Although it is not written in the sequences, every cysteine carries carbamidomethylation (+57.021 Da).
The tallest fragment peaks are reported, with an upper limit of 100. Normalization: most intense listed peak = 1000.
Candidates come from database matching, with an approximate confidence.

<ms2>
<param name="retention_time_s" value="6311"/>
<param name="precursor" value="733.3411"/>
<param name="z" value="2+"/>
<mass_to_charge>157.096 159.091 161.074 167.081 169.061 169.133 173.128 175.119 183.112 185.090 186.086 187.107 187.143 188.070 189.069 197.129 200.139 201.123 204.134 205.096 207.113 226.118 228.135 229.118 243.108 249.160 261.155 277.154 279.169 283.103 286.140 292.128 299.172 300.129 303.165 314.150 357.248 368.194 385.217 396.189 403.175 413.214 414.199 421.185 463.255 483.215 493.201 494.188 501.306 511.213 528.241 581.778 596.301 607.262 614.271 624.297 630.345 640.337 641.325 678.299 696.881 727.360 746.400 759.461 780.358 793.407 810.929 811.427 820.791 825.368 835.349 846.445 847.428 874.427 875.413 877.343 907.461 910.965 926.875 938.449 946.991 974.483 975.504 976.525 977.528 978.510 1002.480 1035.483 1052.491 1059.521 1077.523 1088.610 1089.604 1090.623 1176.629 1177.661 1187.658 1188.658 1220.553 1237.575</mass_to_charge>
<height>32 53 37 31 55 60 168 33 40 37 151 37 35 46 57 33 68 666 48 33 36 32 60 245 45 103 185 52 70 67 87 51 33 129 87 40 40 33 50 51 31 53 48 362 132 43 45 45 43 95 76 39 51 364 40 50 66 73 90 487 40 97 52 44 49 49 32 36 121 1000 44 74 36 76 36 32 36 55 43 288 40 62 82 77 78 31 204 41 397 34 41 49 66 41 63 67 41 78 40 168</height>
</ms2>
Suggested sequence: DLGQNIFAWCGGK (very strong, 99%)
Modifications: only the fixed ones; Elemental formula: C65H96N18O19S; Intensity explained: 58%; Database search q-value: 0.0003; Stretches of unproven order: D1-L2, G12-K13
Annotated peaks: 204.13 = y2, 261.16 = y3, 421.19 = y4, 607.26 = y5, 678.30 = y6, 825.37 = y7, 938.45 = y8, 1052.49 = y9, 1237.58 = y11, 229.12 = b2, 286.14 = b3, 414.20 = b4, 528.24 = b5, 641.33 = b6, 187.11 = y2-NH3, 403.18 = y4-H2O, 1220.55 = y11-NH3, 396.19 = b4-H2O, 511.21 = b5-NH3, 624.30 = b6-NH3, 201.12 = a2, 186.09 = internal GQ, 200.14 = internal NI-CO, 228.14 = internal NI, 243.11 = internal QN, 299.17 = internal LGQ, 300.13 = internal GQN, 413.21 = internal LGQN, 159.09 = imm. W

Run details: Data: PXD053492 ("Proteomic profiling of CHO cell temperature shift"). Species sampled: Cricetulus griseus. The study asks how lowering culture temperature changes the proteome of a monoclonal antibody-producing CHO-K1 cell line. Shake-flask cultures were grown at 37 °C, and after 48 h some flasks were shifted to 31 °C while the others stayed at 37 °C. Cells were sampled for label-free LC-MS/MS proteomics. The sample: strain: CHO-K1 (monoclonal antibody producing); material: cells; medium: SFM-II; treatment: temperature shift to 31 °C. The digest was prepared with trypsin. Instrument: Orbitrap Eclipse; fragmentation: HCD.